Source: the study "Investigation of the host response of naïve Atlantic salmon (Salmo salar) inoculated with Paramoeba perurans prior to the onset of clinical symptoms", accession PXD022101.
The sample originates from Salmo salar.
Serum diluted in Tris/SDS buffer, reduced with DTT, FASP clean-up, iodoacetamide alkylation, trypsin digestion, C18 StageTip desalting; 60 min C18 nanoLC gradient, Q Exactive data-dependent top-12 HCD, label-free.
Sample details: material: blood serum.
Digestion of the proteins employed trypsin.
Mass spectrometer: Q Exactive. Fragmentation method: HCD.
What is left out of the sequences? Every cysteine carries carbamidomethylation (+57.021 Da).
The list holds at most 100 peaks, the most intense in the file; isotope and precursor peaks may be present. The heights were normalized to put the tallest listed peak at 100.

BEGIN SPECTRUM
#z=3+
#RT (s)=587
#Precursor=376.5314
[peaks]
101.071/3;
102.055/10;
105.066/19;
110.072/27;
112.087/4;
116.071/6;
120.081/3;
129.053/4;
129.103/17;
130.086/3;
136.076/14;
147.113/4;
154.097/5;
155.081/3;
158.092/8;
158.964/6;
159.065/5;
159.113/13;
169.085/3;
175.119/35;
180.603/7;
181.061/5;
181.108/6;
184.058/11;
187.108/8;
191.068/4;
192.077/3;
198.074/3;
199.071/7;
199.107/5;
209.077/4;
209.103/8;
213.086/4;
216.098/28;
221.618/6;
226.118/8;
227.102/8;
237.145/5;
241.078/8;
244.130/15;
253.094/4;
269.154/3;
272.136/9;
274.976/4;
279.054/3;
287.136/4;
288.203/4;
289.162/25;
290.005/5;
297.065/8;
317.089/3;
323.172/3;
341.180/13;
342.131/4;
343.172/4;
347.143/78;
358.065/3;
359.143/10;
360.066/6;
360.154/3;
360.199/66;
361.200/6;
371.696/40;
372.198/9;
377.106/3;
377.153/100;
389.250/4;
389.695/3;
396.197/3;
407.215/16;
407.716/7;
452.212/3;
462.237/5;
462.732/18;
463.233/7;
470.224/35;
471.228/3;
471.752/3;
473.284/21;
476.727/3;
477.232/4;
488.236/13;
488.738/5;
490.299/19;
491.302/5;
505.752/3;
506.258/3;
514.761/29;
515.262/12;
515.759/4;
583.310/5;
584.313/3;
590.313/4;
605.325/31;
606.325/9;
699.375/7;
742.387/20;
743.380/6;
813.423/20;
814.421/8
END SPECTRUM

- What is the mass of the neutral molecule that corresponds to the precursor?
  Result 1126.572 Da; calc: (m/z − 1.00728) × 3.

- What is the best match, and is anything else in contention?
  VSQAHDTTIR
Estimated confidence: very strong, 99%

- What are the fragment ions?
  m/z 101.071: Imm-Q
m/z 110.072: Imm-H
m/z 112.087: Imm-R-NH3
m/z 158.092: y1-NH3
m/z 159.113: a2
m/z 175.119: y1
m/z 187.108: b2
m/z 287.136: internal-SQA
m/z 288.203: y2
m/z 371.696: y6 2+
m/z 372.198: y6 2+ M+1
m/z 389.250: y3
m/z 407.215: y7 2+
m/z 407.716: y7 2+ M+1
m/z 462.237: y8-H2O 2+
m/z 462.732: y8-NH3 2+
m/z 463.233: y8-NH3 2+ M+1
m/z 490.299: y4
m/z 491.302: y4 M+1
m/z 505.752: y9-H2O 2+
m/z 506.258: y9-H2O 2+ M+1
m/z 514.761: y9 2+
m/z 515.262: y9 2+ M+1
m/z 515.759: y9 2+ M+2
m/z 605.325: y5
m/z 606.325: y5 M+1
m/z 742.387: y6
m/z 813.423: y7
m/z 814.421: y7 M+1

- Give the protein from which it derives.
  Apolipoprotein Eb (apoeb, A0A1S3N6Y0), residues 190 to 199.

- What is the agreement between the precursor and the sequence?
  We calculate m/z 376.5316, so the error is -0.6 ppm.

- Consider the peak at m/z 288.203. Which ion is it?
  Ion y2 is the peak at m/z 288.203: the last 2 residues (IR), charge 1+.

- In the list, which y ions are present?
  y1, y2, y3, y4, y5, y6, y7 and y9.